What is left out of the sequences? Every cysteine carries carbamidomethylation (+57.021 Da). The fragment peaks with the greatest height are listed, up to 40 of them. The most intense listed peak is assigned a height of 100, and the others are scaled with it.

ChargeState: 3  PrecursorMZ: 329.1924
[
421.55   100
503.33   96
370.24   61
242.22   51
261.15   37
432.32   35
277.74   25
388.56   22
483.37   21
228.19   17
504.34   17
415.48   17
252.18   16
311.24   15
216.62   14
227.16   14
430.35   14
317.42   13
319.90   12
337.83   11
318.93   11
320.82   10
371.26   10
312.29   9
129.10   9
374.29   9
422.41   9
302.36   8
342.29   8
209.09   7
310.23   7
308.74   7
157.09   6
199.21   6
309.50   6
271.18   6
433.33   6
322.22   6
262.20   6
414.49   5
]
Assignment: GVNVLADAVK
P(correct): 98%
Mods: none; Calculated mass: 984.5604 Da; Precursor error: -5.1 ppm; Cleavages seen: 6 of 9; Stretches of unproven order: G1-V2, A8-K10
Fragment ions:
129.10 → a2 or y1-H2O
157.09 → b2
228.19 → y2-H2O
242.22 → b5++
252.18 → y5++
271.18 → b3
277.74 → b6++
308.74 → y6++
317.42 → y3
342.29 → a4
370.24 → b4
371.26 → b4 13C
415.48 → y8++
432.32 → y4
433.33 → y4 13C
483.37 → b5
503.33 → y5
504.34 → y5 13C

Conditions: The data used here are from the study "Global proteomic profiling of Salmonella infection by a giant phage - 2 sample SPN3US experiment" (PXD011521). Digestion protease: trypsin. MS instrument: LTQ Orbitrap Velos. Fragment masses are of low resolution, good to about 0.5 m/z.